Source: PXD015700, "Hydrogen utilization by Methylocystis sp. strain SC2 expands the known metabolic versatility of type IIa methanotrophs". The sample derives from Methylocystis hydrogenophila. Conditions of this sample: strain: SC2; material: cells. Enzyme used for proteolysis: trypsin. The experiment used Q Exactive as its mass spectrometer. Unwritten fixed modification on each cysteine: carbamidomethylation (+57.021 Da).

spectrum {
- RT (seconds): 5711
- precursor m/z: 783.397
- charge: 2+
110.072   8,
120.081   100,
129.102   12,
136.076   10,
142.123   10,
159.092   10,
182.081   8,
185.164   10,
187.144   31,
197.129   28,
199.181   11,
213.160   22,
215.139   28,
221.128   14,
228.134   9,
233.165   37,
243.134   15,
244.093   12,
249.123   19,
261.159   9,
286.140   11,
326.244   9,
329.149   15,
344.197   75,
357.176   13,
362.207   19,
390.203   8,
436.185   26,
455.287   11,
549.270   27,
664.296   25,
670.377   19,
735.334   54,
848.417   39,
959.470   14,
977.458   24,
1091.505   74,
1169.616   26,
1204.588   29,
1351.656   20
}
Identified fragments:
120.081	F immonium
129.102	y1-H2O
187.144	a2
197.129	b2-H2O
215.139	b2
221.128	internal TF-CO
228.134	internal IN
233.165	internal FI-CO
243.134	internal EI
244.093	internal NE
249.123	internal TF
261.159	internal FI
344.197	b3-H2O
357.176	internal INE
362.207	b3
436.185	y3
549.270	y4
664.296	y5
735.334	y6
848.417	y7
977.458	y8
1091.505	y9
1204.588	y10
1351.656	y11
Ranking:
* ITFINEIADLCEK, probability 0.99
Theoretical neutral mass: 1564.7807 Da; Intensity explained: 79%; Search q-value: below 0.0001; Precursor neutral mass: 1564.779 Da; Order not shown by the fragments: I1-T2, C11-K13